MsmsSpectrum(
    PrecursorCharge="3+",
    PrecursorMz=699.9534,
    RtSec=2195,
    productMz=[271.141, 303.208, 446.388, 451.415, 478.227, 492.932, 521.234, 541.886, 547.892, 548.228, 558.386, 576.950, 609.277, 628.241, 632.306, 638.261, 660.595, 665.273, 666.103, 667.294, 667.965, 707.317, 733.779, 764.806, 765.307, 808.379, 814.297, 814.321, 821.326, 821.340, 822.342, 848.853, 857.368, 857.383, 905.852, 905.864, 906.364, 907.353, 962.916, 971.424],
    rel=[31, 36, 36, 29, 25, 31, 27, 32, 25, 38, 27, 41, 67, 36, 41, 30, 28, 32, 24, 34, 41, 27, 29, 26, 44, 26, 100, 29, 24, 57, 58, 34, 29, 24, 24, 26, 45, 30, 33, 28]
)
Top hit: SSLALC(+57.02)LDS(+79.97)DS(+79.97)EDELKR
How sure: 0.90
Modified residues: carbamidomethylation on C6, phosphorylation on S9 and phosphorylation on S11 | Chemical formula: C78H134N22O39P2S | Mass error: +0.4 ppm | Share of listed intensity explained: 21% | Bond coverage: 2 of 16 | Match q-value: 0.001 | Source protein: Ubiquitin carboxyl-terminal hydrolase 37 (USP37, Q86T82) | Organism: Homo sapiens | Neutral mass: 2096.838 Da | Order taken from the database: S1-L3, A4-C6, L7-R17
Fragment assignments:
733.779	y11++
905.852	y14++
632.306	b6
628.241	y10-H3PO4++
764.806	y12-H3PO4++
821.340	y13-H3PO4++
667.294	parent-H3PO4+++
765.307	y12-H3PO4++ isotope

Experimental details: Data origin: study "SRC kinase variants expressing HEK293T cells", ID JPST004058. The sample was taken from Homo sapiens. Sample details: strain: HEK293T; material: cell lysate; extract: TiO2 phosphopeptide enrichment; genotype: GFP only (control). Digestion enzyme: trypsin.